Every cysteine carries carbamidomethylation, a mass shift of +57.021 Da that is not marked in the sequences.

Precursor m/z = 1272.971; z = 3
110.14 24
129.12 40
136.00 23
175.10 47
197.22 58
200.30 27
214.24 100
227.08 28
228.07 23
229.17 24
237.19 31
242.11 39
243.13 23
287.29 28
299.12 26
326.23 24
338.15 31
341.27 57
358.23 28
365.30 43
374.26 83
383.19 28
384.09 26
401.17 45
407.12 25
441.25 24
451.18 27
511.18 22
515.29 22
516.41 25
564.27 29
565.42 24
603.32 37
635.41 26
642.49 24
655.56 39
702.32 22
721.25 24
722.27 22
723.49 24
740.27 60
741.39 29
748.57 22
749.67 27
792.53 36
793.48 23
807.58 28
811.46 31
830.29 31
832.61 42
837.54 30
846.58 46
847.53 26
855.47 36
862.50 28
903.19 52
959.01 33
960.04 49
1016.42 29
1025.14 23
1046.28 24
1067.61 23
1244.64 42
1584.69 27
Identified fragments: {"175.10": "y1", "374.26": "y3", "603.32": "y5", "702.32": "y6", "830.29": "y7", "1244.64": "y11", "1584.69": "y14", "242.11": "b2", "299.12": "b3", "642.49": "b6", "1016.42": "b10", "855.47": "b16++", "1025.14": "b19++", "383.19": "b4-NH3", "511.18": "b5-NH3", "740.27": "b7-NH3", "214.24": "a2", "110.14": "imm. H", "741.39": "b7-NH3 isotope"}
Call: QIGTQNDASTELNLSHILIALPENPTSEQVNDAQR (high, 90%)
PTMs: none
Theoretical neutral mass: 3815.8926 Da
Bonds covered: 13 of 34
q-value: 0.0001
Precursor neutral mass: 3815.891 Da

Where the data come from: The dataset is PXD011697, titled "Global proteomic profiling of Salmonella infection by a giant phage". Conditions of this sample: organism: Salmonella enterica serovar Typhimurium; material: cells; medium: M9CA medium with glucose. Protease for the digest: trypsin. Which instrument? Orbitrap Fusion Lumos. Low-resolution MS/MS; allow 0.5 m/z on fragment masses.